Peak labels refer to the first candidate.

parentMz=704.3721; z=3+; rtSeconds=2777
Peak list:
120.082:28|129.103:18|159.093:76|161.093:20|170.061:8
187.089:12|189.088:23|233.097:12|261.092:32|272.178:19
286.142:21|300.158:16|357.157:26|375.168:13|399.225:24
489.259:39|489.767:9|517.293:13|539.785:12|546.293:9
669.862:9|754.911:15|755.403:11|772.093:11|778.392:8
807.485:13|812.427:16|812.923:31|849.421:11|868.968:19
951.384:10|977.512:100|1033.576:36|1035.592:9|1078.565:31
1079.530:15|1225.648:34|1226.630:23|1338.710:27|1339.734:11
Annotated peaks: y8+ 977.51, y8++ 489.26, y9+ 1078.57, y9++ 539.79, y11+ 1338.71, y11++ 669.86, y13++ 754.91, y14++ 812.43, y15++ 868.97, b2+ 189.09, b3+ 375.17, y1-H2O+ 129.10, y3-H2O++ 187.09, b3-H2O+ 357.16, a2+ 161.09, int. DAV 286.14, int. IDA 300.16, int. IDAV 399.23, immonium F 120.08, immonium W 159.09, y14++ iso1 812.92
Interpretation: TSWIDAVLFTPGYLREDK
Confidence: 90%
Modifications: none
Formula: C98H147N23O29
Calculated mass: 2110.0735 Da
Intensity explained: 66%
Bond coverage: 7 of 17
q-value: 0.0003
Protein match: High-affinity branched-chain amino acid ABC transporter ATP-binding protein LivG (livG, A0A4P6HTY4)
Observed mass: 2110.094 Da

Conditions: Sample conditions: material: cells; genotype: wild type; treatment: electron donor: methanol; dose: 20 mM; medium: sulfate basal medium with cobalt and vitamin B12; time: mid-exponential phase. Digestion was done with trypsin. Precursors were fragmented using HCD; instrument: Orbitrap Exploris 480.